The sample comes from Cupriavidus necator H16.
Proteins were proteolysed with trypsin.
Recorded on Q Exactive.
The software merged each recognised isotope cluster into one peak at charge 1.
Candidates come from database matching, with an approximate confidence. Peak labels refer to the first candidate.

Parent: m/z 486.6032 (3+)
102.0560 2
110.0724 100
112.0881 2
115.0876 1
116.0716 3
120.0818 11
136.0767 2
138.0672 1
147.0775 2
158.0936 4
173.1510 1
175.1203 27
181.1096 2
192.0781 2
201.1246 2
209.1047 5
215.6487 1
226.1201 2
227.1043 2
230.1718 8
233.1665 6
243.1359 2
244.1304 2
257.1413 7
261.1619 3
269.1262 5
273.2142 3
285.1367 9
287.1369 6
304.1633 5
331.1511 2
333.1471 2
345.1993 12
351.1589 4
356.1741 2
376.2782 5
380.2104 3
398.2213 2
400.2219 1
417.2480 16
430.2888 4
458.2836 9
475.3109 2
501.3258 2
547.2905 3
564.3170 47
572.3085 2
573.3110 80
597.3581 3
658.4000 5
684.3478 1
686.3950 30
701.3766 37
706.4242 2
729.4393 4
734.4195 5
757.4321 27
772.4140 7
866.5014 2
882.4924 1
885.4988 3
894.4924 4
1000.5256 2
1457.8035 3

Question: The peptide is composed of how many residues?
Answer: The peptide is 10 residues long.

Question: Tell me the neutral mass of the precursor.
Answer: Result 1456.788 Da; calc: (m/z − 1.00728) × 3.

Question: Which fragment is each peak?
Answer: [(175.12, "y1"), (304.16, "y2"), (417.25, "y3"), (564.32, "y4"), (701.38, "y5"), (772.41, "y6"), (885.50, "y7"), (1000.53, "y8"), (345.20, "b1"), (458.28, "b2"), (573.31, "b3"), (686.40, "b4"), (757.43, "b5"), (894.49, "b6"), (158.09, "y1-NH3"), (287.14, "y2-NH3"), (400.22, "y3-NH3"), (547.29, "y4-NH3"), (684.35, "y5-NH3"), (430.29, "a2"), (658.40, "a4"), (729.44, "a5"), (866.50, "a6"), (1457.80, "precursor"), (181.11, "internal AH-CO"), (209.10, "internal AH"), (233.17, "internal FI-CO"), (243.14, "internal IE"), (257.14, "internal HF-CO"), (261.16, "internal FI"), (285.14, "internal HF"), (356.17, "internal AHF"), (398.22, "internal HFI"), (102.06, "imm(E)"), (110.07, "imm(H)"), (112.09, "imm(R-NH3)"), (120.08, "imm(F)"), (230.17, "intact tag")]

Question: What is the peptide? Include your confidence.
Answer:
1) (tmt)-DIDLAHFIER - 99%

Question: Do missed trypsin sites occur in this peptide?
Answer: No missed cleavages.